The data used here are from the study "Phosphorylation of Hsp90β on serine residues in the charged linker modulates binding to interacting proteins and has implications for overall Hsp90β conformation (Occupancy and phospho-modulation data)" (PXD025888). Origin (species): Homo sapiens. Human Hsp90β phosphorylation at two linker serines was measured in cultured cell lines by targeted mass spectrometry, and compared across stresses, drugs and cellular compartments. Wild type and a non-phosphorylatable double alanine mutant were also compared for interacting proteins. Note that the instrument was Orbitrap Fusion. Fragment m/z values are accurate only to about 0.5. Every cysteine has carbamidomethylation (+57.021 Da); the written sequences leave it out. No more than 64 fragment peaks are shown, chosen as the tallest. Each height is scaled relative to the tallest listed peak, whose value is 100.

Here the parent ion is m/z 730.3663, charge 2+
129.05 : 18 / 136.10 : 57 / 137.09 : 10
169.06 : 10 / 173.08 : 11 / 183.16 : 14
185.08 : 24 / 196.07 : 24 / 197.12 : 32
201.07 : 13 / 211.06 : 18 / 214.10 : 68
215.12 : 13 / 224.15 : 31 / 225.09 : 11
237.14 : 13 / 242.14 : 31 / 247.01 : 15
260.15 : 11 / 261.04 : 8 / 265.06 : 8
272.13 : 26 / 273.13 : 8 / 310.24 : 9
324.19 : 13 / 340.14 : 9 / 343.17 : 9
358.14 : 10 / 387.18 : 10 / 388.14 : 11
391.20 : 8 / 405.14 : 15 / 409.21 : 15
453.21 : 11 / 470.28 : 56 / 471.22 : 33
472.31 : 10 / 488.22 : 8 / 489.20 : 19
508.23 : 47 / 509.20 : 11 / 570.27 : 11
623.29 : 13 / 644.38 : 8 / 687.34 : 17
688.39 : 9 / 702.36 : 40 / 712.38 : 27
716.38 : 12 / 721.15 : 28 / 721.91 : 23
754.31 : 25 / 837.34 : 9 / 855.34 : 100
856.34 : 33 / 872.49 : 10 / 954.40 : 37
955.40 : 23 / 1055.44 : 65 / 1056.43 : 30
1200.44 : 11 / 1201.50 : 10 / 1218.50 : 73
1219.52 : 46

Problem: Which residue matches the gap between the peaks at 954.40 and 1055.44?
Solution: For a gap of 101.04, the match is threonine (T), with residue mass 101.05.

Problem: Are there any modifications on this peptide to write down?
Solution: Yep: a heavy SILAC label on R12.

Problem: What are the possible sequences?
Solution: {"QLYTVTMDVHSR[+10.0083]": 0.99}

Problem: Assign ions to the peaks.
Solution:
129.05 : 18 unassigned / 136.10 : 57 immonium Y / 137.09 : 10 unassigned
169.06 : 10 unassigned / 173.08 : 11 unassigned / 183.16 : 14 unassigned
185.08 : 24 y(1) / 196.07 : 24 unassigned / 197.12 : 32 unassigned
201.07 : 13 unassigned / 211.06 : 18 unassigned / 214.10 : 68 a(2)
215.12 : 13 unassigned / 224.15 : 31 b(2)-H2O / 225.09 : 11 unassigned
237.14 : 13 unassigned / 242.14 : 31 b(2) / 247.01 : 15 unassigned
260.15 : 11 unassigned / 261.04 : 8 unassigned / 265.06 : 8 unassigned
272.13 : 26 y(2) / 273.13 : 8 unassigned / 310.24 : 9 unassigned
324.19 : 13 unassigned / 340.14 : 9 unassigned / 343.17 : 9 unassigned
358.14 : 10 unassigned / 387.18 : 10 b(3)-H2O / 388.14 : 11 b(3)-NH3
391.20 : 8 y(3)-H2O / 405.14 : 15 b(3) / 409.21 : 15 y(3)
453.21 : 11 unassigned / 470.28 : 56 unassigned / 471.22 : 33 unassigned
472.31 : 10 unassigned / 488.22 : 8 b(4)-H2O / 489.20 : 19 b(4)-NH3
508.23 : 47 y(4) / 509.20 : 11 y(4) iso1 / 570.27 : 11 unassigned
623.29 : 13 y(5) / 644.38 : 8 unassigned / 687.34 : 17 unassigned
688.39 : 9 unassigned / 702.36 : 40 unassigned / 712.38 : 27 unassigned
716.38 : 12 unassigned / 721.15 : 28 unassigned / 721.91 : 23 unassigned
754.31 : 25 y(6) / 837.34 : 9 b(7) / 855.34 : 100 y(7)
856.34 : 33 y(7) iso1 / 872.49 : 10 unassigned / 954.40 : 37 y(8)
955.40 : 23 y(8) iso1 / 1055.44 : 65 y(9) / 1056.43 : 30 y(9) iso1
1200.44 : 11 unassigned / 1201.50 : 10 unassigned / 1218.50 : 73 y(10)
1219.52 : 46 y(10) iso1

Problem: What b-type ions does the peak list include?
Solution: b2, b3 and b7.

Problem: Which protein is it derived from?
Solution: RNA cytidine acetyltransferase (NAT10, Q9H0A0), residues 159 to 170.